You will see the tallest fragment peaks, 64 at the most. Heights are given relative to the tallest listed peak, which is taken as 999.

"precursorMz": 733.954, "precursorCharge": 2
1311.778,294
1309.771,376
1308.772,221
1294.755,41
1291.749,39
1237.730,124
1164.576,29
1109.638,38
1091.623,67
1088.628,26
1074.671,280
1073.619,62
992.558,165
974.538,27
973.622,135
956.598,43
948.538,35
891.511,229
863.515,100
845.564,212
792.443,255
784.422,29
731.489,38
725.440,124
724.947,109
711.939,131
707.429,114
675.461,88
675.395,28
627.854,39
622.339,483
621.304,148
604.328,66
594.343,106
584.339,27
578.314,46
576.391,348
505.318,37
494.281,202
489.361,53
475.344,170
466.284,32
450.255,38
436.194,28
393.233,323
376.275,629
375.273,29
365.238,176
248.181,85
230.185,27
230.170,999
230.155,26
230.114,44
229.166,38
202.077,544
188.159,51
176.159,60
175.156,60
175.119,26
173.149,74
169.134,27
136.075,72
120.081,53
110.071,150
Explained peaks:
y1	376.275
y2	475.344
y3	576.391
y4	675.461
y6	845.564
y7	973.622
y8	1074.671
b1	393.233
b2	494.281
b3	622.339
b5	792.443
b6	891.511
b7	992.558
b8	1091.623
y7-NH3	956.598
b3-H2O	604.328
b8-H2O	1073.619
a1	365.238
a2	466.284
a3	594.343
a6	863.515
precursor-H2O²⁺	724.947
precursor-NH3²⁺	725.440
int TQ	230.114
immonium Y	136.075
intact tag	230.170
Candidate peptides:
#1 (+229.16)-YTQIGVTVK(+229.16), 0.99
Chemical formula: C62[13C]8H117N13[15N]2O18
Theoretical neutral mass: 1465.8910 Da
Explained intensity: 63%
Backbone bonds with an ion: 7 of 8
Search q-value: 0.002
Protein: Porin family protein (EU348_02495, A0A411DI92)

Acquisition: The sample under study is from Chryseobacterium sp. P567. Sample conditions: strain: WX1; material: cells; time: 24 h; medium: doxycycline degradation medium. Cleaved with trypsin. Fragment spectra were generated by HCD and measured on Orbitrap Exploris 480.